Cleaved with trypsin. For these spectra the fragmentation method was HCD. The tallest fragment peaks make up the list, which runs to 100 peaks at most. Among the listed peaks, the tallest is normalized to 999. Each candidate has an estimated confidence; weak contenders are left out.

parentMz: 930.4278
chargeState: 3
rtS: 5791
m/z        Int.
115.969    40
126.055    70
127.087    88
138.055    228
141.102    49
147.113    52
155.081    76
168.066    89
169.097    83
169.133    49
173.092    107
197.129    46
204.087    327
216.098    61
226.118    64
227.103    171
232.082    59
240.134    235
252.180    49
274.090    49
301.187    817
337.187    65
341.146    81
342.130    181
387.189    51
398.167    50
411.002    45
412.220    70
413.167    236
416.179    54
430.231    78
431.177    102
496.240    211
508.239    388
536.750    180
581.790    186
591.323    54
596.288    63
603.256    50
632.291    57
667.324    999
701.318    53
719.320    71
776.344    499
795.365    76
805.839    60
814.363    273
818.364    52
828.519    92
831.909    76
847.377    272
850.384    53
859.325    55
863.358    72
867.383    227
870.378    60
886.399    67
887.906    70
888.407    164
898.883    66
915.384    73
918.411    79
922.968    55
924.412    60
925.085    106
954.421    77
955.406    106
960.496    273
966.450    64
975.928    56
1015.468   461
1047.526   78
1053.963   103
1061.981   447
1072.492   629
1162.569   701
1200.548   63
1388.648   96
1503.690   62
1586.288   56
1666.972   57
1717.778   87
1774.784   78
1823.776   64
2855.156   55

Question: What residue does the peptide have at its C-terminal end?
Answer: K (lysine).

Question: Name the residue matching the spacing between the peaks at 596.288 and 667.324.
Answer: Gap: 71.036 | Match: alanine (A) | Residue mass: 71.037

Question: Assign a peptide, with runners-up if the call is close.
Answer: [Gln->pyro-Glu]-QKPQMAPPVSDPENSQGPAAGSSDEPGK
Certainty: 0.99

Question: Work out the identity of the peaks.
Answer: 127.09 -> internal GP-CO, 147.11 -> y1, 155.08 -> internal GP, 169.10 -> b3²⁺, 169.13 -> internal PV-CO, 197.13 -> internal PV, 216.10 -> internal SQ, 226.12 -> internal PQ, 227.10 -> internal PE, 240.13 -> b2, 301.19 -> y3, 337.19 -> b3, 341.15 -> internal PEN, 342.13 -> internal DPE, 412.22 -> y4-H2O, 430.23 -> y4, 496.24 -> internal PPVSD, 508.24 -> y11²⁺, 536.75 -> y12²⁺, 596.29 -> b5, 632.29 -> y6, 667.32 -> b6, 701.32 -> y15²⁺, 719.32 -> y7, 776.34 -> y8, 795.37 -> b15²⁺, 814.36 -> y17²⁺, 818.36 -> y25³⁺, 847.38 -> y9, 850.38 -> b16-H2O²⁺, 863.36 -> y18-NH3²⁺, 887.91 -> b17²⁺, 915.38 -> y19²⁺, 918.41 -> y10, 960.50 -> b9, 1015.47 -> y11, 1047.53 -> b10, 1061.98 -> y22²⁺, 1072.49 -> y12, 1200.55 -> y13, 1388.65 -> b13, 1717.78 -> b16